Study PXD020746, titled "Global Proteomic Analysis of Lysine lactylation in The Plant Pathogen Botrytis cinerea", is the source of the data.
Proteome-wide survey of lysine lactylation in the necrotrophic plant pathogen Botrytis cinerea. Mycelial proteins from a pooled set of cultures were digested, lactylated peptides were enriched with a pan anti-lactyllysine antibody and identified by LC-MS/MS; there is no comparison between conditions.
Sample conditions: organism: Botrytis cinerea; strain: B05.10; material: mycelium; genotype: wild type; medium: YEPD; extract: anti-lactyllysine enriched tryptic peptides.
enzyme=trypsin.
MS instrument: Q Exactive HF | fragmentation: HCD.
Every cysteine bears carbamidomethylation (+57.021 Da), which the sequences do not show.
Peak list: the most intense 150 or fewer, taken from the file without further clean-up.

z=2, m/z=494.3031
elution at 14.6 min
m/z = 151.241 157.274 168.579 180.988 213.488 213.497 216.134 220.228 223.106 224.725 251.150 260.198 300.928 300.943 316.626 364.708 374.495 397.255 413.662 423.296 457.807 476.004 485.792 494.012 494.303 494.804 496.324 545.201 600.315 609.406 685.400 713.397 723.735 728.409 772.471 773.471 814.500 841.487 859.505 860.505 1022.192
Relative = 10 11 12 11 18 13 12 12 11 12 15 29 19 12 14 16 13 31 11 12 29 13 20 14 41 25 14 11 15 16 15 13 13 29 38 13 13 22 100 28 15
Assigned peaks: 260.20: y2 +LK, 397.26: y3 +H, 496.32: y4 +V, 609.41: y5 +L, 772.47: y6 +Y, 859.51: y7 +S, 216.13: b2 +KS, 728.41: b6, 364.71: b6++, 841.49: b7 +L, 485.79: p-NH3++, 494.30: p++, 251.15: int(HL), 494.80: p++ isotope, 773.47: y6 isotope, 860.51: y7 isotope
Interpretation: KSYLVHLK 0.99
Error: +0.3 ppm
Cleavages seen: 7 of 7
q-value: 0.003
Stretches of unproven order: none